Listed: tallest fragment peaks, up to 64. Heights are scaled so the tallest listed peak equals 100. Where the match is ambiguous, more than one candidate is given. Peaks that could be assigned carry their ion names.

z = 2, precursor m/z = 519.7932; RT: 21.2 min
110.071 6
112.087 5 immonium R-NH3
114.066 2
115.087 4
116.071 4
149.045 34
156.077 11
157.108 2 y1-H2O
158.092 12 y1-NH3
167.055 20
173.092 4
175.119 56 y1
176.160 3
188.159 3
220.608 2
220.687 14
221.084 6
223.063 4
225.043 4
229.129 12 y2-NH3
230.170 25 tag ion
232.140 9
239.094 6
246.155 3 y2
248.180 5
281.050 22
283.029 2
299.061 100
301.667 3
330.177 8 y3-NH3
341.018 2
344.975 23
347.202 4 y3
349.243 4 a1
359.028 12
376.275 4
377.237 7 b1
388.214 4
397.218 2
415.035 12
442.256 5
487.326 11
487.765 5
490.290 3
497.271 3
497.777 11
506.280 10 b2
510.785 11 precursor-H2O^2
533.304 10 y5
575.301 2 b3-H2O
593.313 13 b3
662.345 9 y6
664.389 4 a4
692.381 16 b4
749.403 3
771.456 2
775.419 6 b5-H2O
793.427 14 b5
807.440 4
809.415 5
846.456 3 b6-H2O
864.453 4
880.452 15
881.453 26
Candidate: [TMT6plex]-FESVTAR, 99%
Chemical formula: C43[13C]4H76N11[15N]O14
Theoretical neutral mass: 1037.5708 Da
Explained intensity: 36%
Bonds covered: 6 of 6
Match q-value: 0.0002
Source protein: Alpha-acetolactate decarboxylase (budA, A0A6P1ZIX4)
Location: 149-155
Taxon: Oceanidesulfovibrio marinus

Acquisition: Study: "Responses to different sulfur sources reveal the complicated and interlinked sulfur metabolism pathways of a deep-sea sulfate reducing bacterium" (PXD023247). Source organism: Oceanidesulfovibrio marinus. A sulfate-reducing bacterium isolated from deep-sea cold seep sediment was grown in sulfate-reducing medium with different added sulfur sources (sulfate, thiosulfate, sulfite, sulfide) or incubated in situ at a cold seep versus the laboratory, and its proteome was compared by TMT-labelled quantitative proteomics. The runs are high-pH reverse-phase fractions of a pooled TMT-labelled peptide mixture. Sample conditions: run type: fraction series; strain: CS1; material: cells. The peptides result from digestion with trypsin. Mass spectrometer: Q Exactive Plus. Fragmentation method: HCD.